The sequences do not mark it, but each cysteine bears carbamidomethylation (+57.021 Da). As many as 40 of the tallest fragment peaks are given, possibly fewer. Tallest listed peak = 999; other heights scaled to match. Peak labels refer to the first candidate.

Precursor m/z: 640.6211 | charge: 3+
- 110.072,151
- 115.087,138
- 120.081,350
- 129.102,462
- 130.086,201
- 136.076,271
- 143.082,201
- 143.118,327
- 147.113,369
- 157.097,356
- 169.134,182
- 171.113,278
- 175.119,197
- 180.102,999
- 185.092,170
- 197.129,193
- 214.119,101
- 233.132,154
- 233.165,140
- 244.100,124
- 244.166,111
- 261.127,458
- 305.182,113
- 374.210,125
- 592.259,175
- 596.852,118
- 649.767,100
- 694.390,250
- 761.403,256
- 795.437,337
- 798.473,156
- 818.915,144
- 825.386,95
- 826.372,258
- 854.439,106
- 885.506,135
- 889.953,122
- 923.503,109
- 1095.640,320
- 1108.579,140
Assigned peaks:
* 129.102 = y1-H2O
* 261.127 = b2
* 147.113 = y1
* 120.081 = immonium F
* 826.372 = y8
* 130.086 = y1-NH3
* 197.129 = b2-CH4SO
* 592.259 = y6
* 233.132 = a2
* 110.072 = immonium H
* 374.210 = b3
* 305.182 = y3
* 649.767 = y12++
Candidate: IM[+15.9949]LFTNEDNPHGN[+0.9840]DSAK (likely, 80%); or IM[+15.9949]LFTN[+0.9840]EDNPHGNDSAK (unlikely, 5%)
Source protein: X-ray repair cross-complementing protein 6 (XRCC6, P12956) | Position in protein: 166-182 | Species: Homo sapiens | Precursor neutral mass: 1918.841 Da

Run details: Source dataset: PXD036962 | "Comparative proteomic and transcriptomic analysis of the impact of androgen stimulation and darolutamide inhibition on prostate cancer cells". Sample from Homo sapiens. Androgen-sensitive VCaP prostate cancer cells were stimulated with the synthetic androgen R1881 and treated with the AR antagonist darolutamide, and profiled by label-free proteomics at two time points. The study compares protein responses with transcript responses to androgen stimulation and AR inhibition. Sample conditions: strain: VCaP; material: prostate cancer cell line. Digestion enzyme: trypsin. Acquisition details: instrument Q Exactive Plus, fragmentation HCD.